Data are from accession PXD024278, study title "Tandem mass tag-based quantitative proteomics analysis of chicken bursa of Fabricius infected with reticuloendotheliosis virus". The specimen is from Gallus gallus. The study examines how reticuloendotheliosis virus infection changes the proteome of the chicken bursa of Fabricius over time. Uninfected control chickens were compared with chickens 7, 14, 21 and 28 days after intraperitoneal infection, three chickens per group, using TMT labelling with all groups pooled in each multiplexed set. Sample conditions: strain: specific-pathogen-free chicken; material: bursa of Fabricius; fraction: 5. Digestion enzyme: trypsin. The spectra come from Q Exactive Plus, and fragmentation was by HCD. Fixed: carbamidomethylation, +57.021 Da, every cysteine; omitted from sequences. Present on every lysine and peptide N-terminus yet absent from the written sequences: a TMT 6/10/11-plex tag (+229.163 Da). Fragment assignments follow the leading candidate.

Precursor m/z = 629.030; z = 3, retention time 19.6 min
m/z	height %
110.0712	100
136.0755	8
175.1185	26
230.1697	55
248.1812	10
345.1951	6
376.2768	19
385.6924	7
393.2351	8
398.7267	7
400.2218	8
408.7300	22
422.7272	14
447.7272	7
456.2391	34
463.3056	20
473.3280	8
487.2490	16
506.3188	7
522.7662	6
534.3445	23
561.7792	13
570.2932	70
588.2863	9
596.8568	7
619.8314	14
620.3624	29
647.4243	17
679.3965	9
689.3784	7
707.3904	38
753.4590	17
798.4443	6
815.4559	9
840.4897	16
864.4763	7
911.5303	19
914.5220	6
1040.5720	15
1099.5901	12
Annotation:
- 110.0712: H immonium
- 230.1697: tag ion
- 376.2768: y1
- 398.7267: b4++
- 447.7272: b5-NH3++
- 456.2391: b5++
- 463.3056: y2
- 534.3445: y3
- 561.7792: b7-NH3++
- 570.2932: b7++
- 619.8314: b8++
- 647.4243: y4
Proposed peptide: RICHDLDVLASK
Confidence in the match: 0.99
Theoretical neutral mass: 1884.0657 Da; Matched intensity: 52%; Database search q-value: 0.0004; Source protein: Propionyl-CoA carboxylase beta chain, mitochondrial (PCCB, A0A8V0ZX51); Position in protein: 504-515; Observed mass: 1884.068 Da